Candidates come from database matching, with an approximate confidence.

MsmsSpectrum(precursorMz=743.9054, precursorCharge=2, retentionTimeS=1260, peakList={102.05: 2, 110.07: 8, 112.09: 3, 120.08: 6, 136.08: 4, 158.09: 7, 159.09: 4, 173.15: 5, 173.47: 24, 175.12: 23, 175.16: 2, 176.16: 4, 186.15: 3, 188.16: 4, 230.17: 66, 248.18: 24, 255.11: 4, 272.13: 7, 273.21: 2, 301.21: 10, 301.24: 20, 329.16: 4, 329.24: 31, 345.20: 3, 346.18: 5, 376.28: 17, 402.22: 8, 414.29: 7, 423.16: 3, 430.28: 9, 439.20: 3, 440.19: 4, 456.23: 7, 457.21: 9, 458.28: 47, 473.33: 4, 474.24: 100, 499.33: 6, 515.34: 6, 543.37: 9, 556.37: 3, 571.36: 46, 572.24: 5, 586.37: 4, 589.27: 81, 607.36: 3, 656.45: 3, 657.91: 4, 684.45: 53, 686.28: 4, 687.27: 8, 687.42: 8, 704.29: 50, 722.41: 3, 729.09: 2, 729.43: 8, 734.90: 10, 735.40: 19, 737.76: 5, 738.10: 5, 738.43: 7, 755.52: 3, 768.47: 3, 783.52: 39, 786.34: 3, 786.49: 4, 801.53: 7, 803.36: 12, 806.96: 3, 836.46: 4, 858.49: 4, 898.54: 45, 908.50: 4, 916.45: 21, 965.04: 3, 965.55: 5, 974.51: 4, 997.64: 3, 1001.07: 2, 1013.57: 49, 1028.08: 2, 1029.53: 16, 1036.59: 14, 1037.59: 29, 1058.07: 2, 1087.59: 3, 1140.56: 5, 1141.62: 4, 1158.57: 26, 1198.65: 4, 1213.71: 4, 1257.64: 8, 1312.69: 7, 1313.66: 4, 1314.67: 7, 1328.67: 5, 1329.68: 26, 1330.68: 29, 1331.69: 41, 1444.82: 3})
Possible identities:
1. [+229.1629]-VEILVN[+0.9840]DQGNR (confidence 0.99)
Modifications: a TMT 6/10/11-plex tag on the N-terminus and deamidation on N6
Precursor error: -1.9 ppm
Matched intensity: 66%
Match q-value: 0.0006
Protein's organism: Chaetomium thermophilum
Peak labels:
- 102.05: imm(E)
- 112.09: imm(R-NH3)
- 158.09: y1-NH3
- 175.12: y1
- 230.17: intact tag
- 272.13: y2-NH3
- 301.24: a1
- 329.16: y3-NH3
- 329.24: b1
- 346.18: y3
- 430.28: a2
- 456.23: y4-H2O
- 457.21: y4-NH3
- 458.28: b2
- 474.24: y4
- 543.37: a3
- 571.36: b3
- 572.24: y5-NH3
- 589.27: y5
- 656.45: a4
- 684.45: b4
- 686.28: y6-H2O
- 687.27: y6-NH3
- 704.29: y6
- 734.90: precursor-H2O 2+
- 735.40: precursor-NH3 2+
- 755.52: a5
- 783.52: b5
- 786.34: y7-NH3
- 803.36: y7
- 898.54: b6
- 916.45: y8
- 1013.57: b7
- 1029.53: y9
- 1140.56: y10-H2O
- 1141.62: b8
- 1158.57: y10
- 1198.65: b9
- 1312.69: b10

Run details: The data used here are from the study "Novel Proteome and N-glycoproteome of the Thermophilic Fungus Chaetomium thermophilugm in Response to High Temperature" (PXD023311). Organism(s): Thermochaetoides thermophila. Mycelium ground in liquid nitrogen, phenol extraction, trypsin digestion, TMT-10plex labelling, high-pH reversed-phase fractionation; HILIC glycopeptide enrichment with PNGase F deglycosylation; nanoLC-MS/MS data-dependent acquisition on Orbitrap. Sample conditions: strain: CGMCC 3.17990; material: mycelium; medium: CCM medium; time: 3 days growth; temperature: 30, 50 and 55 °C mixed in one TMT set; fraction: 7. Enzyme used for proteolysis: trypsin. Note that the data were acquired on Q Exactive Plus with HCD fragmentation.